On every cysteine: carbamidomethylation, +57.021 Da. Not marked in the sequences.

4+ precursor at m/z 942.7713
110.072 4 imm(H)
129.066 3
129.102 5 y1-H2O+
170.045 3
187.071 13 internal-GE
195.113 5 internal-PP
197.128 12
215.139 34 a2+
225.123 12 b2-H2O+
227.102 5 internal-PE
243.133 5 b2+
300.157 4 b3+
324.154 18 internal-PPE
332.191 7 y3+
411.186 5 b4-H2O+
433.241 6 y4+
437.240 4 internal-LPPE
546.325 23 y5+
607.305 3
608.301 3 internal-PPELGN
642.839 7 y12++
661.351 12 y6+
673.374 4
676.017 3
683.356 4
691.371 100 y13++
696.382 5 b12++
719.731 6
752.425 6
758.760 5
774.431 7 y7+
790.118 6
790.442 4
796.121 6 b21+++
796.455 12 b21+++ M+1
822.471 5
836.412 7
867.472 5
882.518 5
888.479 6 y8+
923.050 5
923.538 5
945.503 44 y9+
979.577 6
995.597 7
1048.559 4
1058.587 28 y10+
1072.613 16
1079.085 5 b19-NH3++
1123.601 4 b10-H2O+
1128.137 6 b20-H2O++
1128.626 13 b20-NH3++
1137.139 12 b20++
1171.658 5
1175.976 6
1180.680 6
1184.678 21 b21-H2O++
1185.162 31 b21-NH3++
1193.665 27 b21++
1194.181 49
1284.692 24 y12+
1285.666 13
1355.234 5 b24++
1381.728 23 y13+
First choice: EIGELTQLKELHIQGNRLTVLPPELGNLDLTGQK with an M+1 precursor (confidence 0.90)
Mods: none
Backbone bonds with an ion: 14 of 33
Taxon: Homo sapiens
Precursor neutral mass: 3767.056 Da (M+1 peak)

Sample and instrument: The sample under study is from Homo sapiens. Proteolysis: trypsin. Dissociation method: HCD.